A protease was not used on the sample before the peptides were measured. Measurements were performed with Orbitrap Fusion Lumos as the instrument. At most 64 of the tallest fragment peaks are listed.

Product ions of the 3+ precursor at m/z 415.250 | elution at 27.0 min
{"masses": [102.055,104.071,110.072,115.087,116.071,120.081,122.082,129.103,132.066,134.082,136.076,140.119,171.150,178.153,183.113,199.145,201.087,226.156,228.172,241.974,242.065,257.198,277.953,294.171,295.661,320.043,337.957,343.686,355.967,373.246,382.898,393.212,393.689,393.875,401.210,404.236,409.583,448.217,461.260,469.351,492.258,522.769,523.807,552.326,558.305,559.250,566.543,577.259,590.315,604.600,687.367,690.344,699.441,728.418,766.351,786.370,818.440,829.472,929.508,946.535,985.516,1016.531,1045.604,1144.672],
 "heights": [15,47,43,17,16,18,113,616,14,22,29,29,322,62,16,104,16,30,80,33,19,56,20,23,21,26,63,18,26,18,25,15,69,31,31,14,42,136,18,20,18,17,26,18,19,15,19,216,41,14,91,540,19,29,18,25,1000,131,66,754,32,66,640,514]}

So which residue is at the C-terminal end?
Glycine [G].

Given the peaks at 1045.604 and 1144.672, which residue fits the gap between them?
Subtraction gives 99.068, which matches the residue mass of valine (V) (99.068).

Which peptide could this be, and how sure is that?
1. VVVKKIETRDG [confident, 99%]

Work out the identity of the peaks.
[(102.055, "imm E"), (171.150, "a2"), (199.145, "b2"), (228.172, "internal-VK"), (257.198, "internal-KK"), (401.210, "y7-NH3 2+"), (448.217, "y4"), (469.351, "internal-VKKI"), (559.250, "y5-H2O"), (577.259, "y5"), (690.344, "y6"), (818.440, "y7"), (929.508, "y8-NH3"), (946.535, "y8"), (1045.604, "y9"), (1144.672, "y10")]

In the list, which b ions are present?
b2.

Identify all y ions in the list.
y4, y5, y6, y7, y8, y9 and y10.